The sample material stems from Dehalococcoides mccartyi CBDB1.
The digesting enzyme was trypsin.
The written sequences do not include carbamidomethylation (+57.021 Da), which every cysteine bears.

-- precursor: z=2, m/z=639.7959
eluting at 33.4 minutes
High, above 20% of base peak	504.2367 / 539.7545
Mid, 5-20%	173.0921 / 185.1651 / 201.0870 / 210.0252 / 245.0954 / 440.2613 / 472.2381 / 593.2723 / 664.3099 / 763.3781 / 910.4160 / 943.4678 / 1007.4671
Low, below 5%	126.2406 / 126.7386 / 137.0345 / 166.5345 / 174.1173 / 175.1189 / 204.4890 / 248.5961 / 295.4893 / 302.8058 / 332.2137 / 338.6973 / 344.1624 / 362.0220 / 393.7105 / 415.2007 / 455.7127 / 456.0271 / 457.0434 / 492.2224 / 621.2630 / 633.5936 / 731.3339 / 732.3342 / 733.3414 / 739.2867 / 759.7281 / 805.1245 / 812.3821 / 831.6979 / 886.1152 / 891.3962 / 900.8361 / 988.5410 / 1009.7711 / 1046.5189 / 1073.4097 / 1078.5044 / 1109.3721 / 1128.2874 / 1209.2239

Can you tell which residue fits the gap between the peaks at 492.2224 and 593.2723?
Observed 101.0499, residue mass 101.0477, matched to threonine (T).

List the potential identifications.
AEAPM[Oxidation]VATGMER
Match confidence: 99%
Competing matches: nothing close

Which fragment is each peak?
173.0921 is a2, 175.1189 is y1, 201.0870 is b2, 245.0954 is internal PM[Oxidation], 344.1624 is internal PM[Oxidation]V, 415.2007 is internal APM[Oxidation]V, 455.7127 is y8++, 472.2381 is y9-CH4SO++, 492.2224 is y4, 504.2367 is y9++, 539.7545 is y10++, 593.2723 is y5, 664.3099 is y6, 763.3781 is y7, 910.4160 is y8, 943.4678 is y9-CH4SO, 1007.4671 is y9, 1078.5044 is y10

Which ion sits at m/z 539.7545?
The annotation at m/z 539.7545 is y10++, which stands for the last 10 residues (APMVATGMER), charge 2+.

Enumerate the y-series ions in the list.
y1, y4, y5, y6, y7, y8, y9 and y10.